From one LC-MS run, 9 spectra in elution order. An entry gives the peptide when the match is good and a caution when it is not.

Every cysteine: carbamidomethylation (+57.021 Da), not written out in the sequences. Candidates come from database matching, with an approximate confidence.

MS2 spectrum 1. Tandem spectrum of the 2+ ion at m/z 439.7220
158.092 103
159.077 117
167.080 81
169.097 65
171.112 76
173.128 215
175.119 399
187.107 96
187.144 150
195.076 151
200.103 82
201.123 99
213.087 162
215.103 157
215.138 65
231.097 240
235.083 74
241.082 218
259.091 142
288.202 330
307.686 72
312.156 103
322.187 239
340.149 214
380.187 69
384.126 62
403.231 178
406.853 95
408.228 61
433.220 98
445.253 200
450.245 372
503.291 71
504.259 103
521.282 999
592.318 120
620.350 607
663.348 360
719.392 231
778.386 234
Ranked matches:
- EEVAQFR, confident
PTMs: none; Calculated monoisotopic mass: 877.4294 Da; Intensity explained: 52%; Precursor neutral mass: 877.429 Da
What each peak is:
158.092 103 y1-NH3
159.077 117 ?
167.080 81 ?
169.097 65 ?
171.112 76 VA internal
173.128 215 ?
175.119 399 y1
187.107 96 ?
187.144 150 ?
195.076 151 ?
200.103 82 AQ internal
201.123 99 ?
213.087 162 ?
215.103 157 ?
215.138 65 ?
231.097 240 a2
235.083 74 ?
241.082 218 b2-H2O
259.091 142 b2
288.202 330 ?
307.686 72 ?
312.156 103 ?
322.187 239 y2
340.149 214 b3-H2O
380.187 69 ?
384.126 62 ?
403.231 178 ?
406.853 95 ?
408.228 61 ?
433.220 98 y3-NH3
445.253 200 ?
450.245 372 y3
503.291 71 ?
504.259 103 y4-NH3
521.282 999 y4
592.318 120 ?
620.350 607 y5
663.348 360 ?
719.392 231 ?
778.386 234 ?

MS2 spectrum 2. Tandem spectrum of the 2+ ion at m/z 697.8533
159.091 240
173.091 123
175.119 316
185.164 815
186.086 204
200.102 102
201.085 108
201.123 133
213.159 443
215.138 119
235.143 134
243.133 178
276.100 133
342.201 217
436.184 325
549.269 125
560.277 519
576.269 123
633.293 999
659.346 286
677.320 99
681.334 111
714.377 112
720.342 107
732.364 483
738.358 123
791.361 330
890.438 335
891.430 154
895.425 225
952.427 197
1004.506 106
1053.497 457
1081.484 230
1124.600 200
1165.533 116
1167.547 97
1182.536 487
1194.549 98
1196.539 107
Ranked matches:
- VLEYVNQLCEK, leaning
- VIEYVNQLCEK, doubtful
Precursor neutral mass: 1393.692 Da
What each peak is (first sequence):
159.091 240 ?
173.091 123 ?
175.119 316 ?
185.164 815 a2
186.086 204 ?
200.102 102 ?
201.085 108 ?
201.123 133 ?
213.159 443 b2
215.138 119 ?
235.143 134 ?
243.133 178 ?
276.100 133 ?
342.201 217 b3
436.184 325 y3
549.269 125 y4
560.277 519 ?
576.269 123 ?
633.293 999 ?
659.346 286 ?
677.320 99 y5
681.334 111 ?
714.377 112 ?
720.342 107 ?
732.364 483 ?
738.358 123 ?
791.361 330 y6
890.438 335 y7
891.430 154 ?
895.425 225 ?
952.427 197 ?
1004.506 106 ?
1053.497 457 y8
1081.484 230 ?
1124.600 200 ?
1165.533 116 y9-NH3
1167.547 97 ?
1182.536 487 y9
1194.549 98 ?
1196.539 107 ?

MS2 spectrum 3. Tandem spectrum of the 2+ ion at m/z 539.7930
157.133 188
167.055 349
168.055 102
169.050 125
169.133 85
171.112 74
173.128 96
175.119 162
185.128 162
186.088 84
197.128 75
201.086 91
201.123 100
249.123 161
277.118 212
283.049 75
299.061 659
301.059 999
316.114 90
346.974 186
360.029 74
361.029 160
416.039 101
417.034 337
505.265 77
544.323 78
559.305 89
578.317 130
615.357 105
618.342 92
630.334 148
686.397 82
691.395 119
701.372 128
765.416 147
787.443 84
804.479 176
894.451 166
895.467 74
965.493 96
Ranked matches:
- LAEFLDAATK, fairly confident
PTMs: none; Calculated monoisotopic mass: 1077.5706 Da; Intensity explained: 14%; Precursor neutral mass: 1077.571 Da
What each peak is:
157.133 188 a2
167.055 349 ?
168.055 102 ?
169.050 125 ?
169.133 85 ?
171.112 74 ?
173.128 96 ?
175.119 162 ?
185.128 162 b2
186.088 84 ?
197.128 75 ?
201.086 91 ?
201.123 100 ?
249.123 161 ?
277.118 212 ?
283.049 75 ?
299.061 659 ?
301.059 999 ?
316.114 90 ?
346.974 186 ?
360.029 74 ?
361.029 160 ?
416.039 101 ?
417.034 337 ?
505.265 77 y5
544.323 78 ?
559.305 89 ?
578.317 130 ?
615.357 105 ?
618.342 92 y6
630.334 148 ?
686.397 82 ?
691.395 119 ?
701.372 128 ?
765.416 147 y7
787.443 84 ?
804.479 176 ?
894.451 166 y8
895.467 74 ?
965.493 96 y9

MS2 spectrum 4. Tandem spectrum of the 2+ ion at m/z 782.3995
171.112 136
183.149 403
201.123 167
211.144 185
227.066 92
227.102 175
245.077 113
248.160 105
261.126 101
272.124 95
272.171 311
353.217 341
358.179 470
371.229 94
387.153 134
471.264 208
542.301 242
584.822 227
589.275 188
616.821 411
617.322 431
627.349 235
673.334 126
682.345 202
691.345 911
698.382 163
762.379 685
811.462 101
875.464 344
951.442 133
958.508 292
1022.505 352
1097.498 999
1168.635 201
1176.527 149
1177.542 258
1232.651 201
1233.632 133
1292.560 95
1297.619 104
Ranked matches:
- ISMPIM(ox)IAPTAM(ox)QK, fairly confident
PTMs: oxidation on M6 and oxidation on M12; Calculated monoisotopic mass: 1562.7870 Da; Intensity explained: 58%; Precursor neutral mass: 1562.784 Da
What each peak is:
171.112 136 ?
183.149 403 ?
201.123 167 b2
211.144 185 ?
227.066 92 ?
227.102 175 ?
245.077 113 ?
248.160 105 ?
261.126 101 ?
272.124 95 ?
272.171 311 ?
353.217 341 ?
358.179 470 PIM(ox) internal
371.229 94 ?
387.153 134 ?
471.264 208 PIM(ox)I internal
542.301 242 b5
584.822 227 y11-CH4SO(2+)
589.275 188 ?
616.821 411 y11(2+)
617.322 431 y11(2+) M+1
627.349 235 y6-CH4SO
673.334 126 y6-H2O
682.345 202 y12(2+)
691.345 911 y6
698.382 163 y7-CH4SO
762.379 685 y7
811.462 101 y8-CH4SO
875.464 344 y8
951.442 133 ?
958.508 292 y9-CH4SO
1022.505 352 y9
1097.498 999 ?
1168.635 201 y11-CH4SO
1176.527 149 ?
1177.542 258 ?
1232.651 201 y11
1233.632 133 ?
1292.560 95 ?
1297.619 104 ?

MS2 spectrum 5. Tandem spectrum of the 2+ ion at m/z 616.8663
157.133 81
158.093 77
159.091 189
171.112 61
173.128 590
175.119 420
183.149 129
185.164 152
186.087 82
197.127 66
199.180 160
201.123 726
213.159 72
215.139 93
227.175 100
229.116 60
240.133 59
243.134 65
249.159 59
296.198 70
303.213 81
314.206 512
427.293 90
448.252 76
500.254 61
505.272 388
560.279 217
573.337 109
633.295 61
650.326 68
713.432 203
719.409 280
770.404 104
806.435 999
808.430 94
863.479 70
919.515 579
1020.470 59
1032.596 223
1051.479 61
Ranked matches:
- SLLLSTLGSSVR, confident
PTMs: none; Calculated monoisotopic mass: 1231.7136 Da; Intensity explained: 72%; Precursor neutral mass: 1231.718 Da
What each peak is:
157.133 81 ?
158.093 77 y1-NH3
159.091 189 ?
171.112 61 LG internal
173.128 590 a2
175.119 420 y1
183.149 129 ?
185.164 152 ?
186.087 82 ?
197.127 66 TL-H2O internal
199.180 160 LL-CO internal
201.123 726 b2
213.159 72 ?
215.139 93 TL internal
227.175 100 LL internal
229.116 60 ?
240.133 59 ?
243.134 65 ?
249.159 59 ?
296.198 70 b3-H2O
303.213 81 ?
314.206 512 b3
427.293 90 b4
448.252 76 y4
500.254 61 ?
505.272 388 y5
560.279 217 ?
573.337 109 ?
633.295 61 ?
650.326 68 ?
713.432 203 ?
719.409 280 y7
770.404 104 ?
806.435 999 y8
808.430 94 ?
863.479 70 ?
919.515 579 y9
1020.470 59 ?
1032.596 223 y10
1051.479 61 ?

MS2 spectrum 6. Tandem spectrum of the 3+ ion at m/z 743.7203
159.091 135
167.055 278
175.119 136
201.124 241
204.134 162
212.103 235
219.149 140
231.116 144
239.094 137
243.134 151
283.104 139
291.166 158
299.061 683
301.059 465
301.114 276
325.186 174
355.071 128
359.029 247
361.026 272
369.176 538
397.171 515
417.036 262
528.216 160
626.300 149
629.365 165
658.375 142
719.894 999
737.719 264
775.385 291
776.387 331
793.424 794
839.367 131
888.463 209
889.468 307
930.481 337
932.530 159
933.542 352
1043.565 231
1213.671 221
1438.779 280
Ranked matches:
- QGDIMVFPQGLLHFQINSGK, fairly confident
PTMs: none; Calculated monoisotopic mass: 2228.1412 Da; Intensity explained: 46%; Precursor neutral mass: 2228.139 Da
What each peak is:
159.091 135 ?
167.055 278 ?
175.119 136 ?
201.124 241 ?
204.134 162 y2
212.103 235 ?
219.149 140 ?
231.116 144 MV internal
239.094 137 ?
243.134 151 ?
283.104 139 b3-H2O
291.166 158 y3
299.061 683 ?
301.059 465 ?
301.114 276 b3
325.186 174 ?
355.071 128 ?
359.029 247 ?
361.026 272 ?
369.176 538 ?
397.171 515 b4-NH3
417.036 262 ?
528.216 160 b5-NH3
626.300 149 b6-H2O
629.365 165 ?
658.375 142 ?
719.894 999 y13(2+)
737.719 264 precursor-H2O(3+)
775.385 291 ?
776.387 331 y7-NH3
793.424 794 y7
839.367 131 ?
888.463 209 ?
889.468 307 ?
930.481 337 y8
932.530 159 ?
933.542 352 ?
1043.565 231 y9
1213.671 221 y11
1438.779 280 y13

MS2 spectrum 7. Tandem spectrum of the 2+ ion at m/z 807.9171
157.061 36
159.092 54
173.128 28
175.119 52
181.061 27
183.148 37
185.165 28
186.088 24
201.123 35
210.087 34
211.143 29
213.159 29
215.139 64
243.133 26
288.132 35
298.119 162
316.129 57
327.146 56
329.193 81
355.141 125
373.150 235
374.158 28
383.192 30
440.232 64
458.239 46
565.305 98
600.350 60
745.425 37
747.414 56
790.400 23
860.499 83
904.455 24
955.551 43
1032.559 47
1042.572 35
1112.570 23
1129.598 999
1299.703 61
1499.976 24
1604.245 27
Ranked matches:
- EWGIPGDLFGTLPGR, confident
PTMs: none; Calculated monoisotopic mass: 1613.8202 Da; Intensity explained: 77%; Precursor neutral mass: 1613.820 Da
What each peak is:
157.061 36 ?
159.092 54 imm W
173.128 28 ?
175.119 52 y1
181.061 27 ?
183.148 37 IP-CO internal
185.165 28 ?
186.088 24 ?
201.123 35 ?
210.087 34 ?
211.143 29 IP internal
213.159 29 ?
215.139 64 TL internal
243.133 26 ?
288.132 35 a2
298.119 162 b2-H2O
316.129 57 b2
327.146 56 ?
329.193 81 y3
355.141 125 b3-H2O
373.150 235 b3
374.158 28 ?
383.192 30 IPGD internal
440.232 64 ?
458.239 46 ?
565.305 98 y11(2+)
600.350 60 y6
745.425 37 ?
747.414 56 y7
790.400 23 ?
860.499 83 y8
904.455 24 ?
955.551 43 ?
1032.559 47 ?
1042.572 35 ?
1112.570 23 y11-NH3
1129.598 999 y11
1299.703 61 y13
1499.976 24 ?
1604.245 27 ?

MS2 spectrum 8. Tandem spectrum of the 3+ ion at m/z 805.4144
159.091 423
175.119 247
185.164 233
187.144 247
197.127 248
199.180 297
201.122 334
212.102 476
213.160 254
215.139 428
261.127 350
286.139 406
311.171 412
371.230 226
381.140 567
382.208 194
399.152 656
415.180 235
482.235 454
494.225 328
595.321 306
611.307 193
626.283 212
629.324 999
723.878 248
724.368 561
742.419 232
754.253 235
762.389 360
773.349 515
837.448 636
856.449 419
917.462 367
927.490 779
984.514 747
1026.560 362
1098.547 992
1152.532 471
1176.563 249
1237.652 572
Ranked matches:
- LGDIEEFILM(ox)PNVANLPNVGDK, fairly confident
PTMs: oxidation on M10; Calculated monoisotopic mass: 2413.2199 Da; Intensity explained: 29%; Precursor neutral mass: 2413.221 Da
What each peak is:
159.091 423 ?
175.119 247 ?
185.164 233 ?
187.144 247 ?
197.127 248 ?
199.180 297 ?
201.122 334 ?
212.102 476 ?
213.160 254 ?
215.139 428 ?
261.127 350 ?
286.139 406 b3
311.171 412 PNV internal
371.230 226 ?
381.140 567 ?
382.208 194 PNVA internal
399.152 656 ?
415.180 235 GDIE internal
482.235 454 ?
494.225 328 ?
595.321 306 ?
611.307 193 ?
626.283 212 ?
629.324 999 y6
723.878 248 ?
724.368 561 ?
742.419 232 ?
754.253 235 ?
762.389 360 ?
773.349 515 ?
837.448 636 ?
856.449 419 y8
917.462 367 b8
927.490 779 y9
984.514 747 ?
1026.560 362 y10
1098.547 992 ?
1152.532 471 ?
1176.563 249 ?
1237.652 572 y12

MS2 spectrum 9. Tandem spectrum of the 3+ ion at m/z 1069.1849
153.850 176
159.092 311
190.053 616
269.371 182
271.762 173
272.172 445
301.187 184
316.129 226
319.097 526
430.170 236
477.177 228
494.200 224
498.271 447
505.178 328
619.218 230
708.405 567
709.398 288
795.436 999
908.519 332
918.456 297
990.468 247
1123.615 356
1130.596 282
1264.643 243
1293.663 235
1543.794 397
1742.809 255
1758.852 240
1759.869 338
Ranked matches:
- (ac)-M(ox)EWNPETLQFLSQCFLNTLSPLPEPR, confident
PTMs: acetylation on the N-terminus and oxidation on M1; Calculated monoisotopic mass: 3204.5260 Da; Intensity explained: 68%; Precursor neutral mass: 3204.533 Da
What each peak is:
153.850 176 ?
159.092 311 imm W
190.053 616 b1
269.371 182 ?
271.762 173 ?
272.172 445 y2
301.187 184 ?
316.129 226 EW internal
319.097 526 b2
430.170 236 EWN internal
477.177 228 a3
494.200 224 ?
498.271 447 y4
505.178 328 b3
619.218 230 b4
708.405 567 y6
709.398 288 ?
795.436 999 y7
908.519 332 y8
918.456 297 ?
990.468 247 ?
1123.615 356 y10
1130.596 282 y19(2+)
1264.643 243 ?
1293.663 235 ?
1543.794 397 y13
1742.809 255 ?
1758.852 240 ?
1759.869 338 ?

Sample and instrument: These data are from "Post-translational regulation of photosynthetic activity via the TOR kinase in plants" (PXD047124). The sample material stems from Nicotiana benthamiana. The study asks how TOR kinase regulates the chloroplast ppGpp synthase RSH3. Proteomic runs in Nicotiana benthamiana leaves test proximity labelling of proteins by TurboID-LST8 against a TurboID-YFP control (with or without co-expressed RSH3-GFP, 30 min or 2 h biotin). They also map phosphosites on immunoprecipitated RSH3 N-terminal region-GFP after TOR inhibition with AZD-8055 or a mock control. Experimental condition: material: leaf; treatment: biotin labelling; time: 30 min; extract: streptavidin enrichment of biotinylated proteins. Protease for the digest: trypsin. Tandem mass spectra were obtained on Q Exactive by means of HCD fragmentation.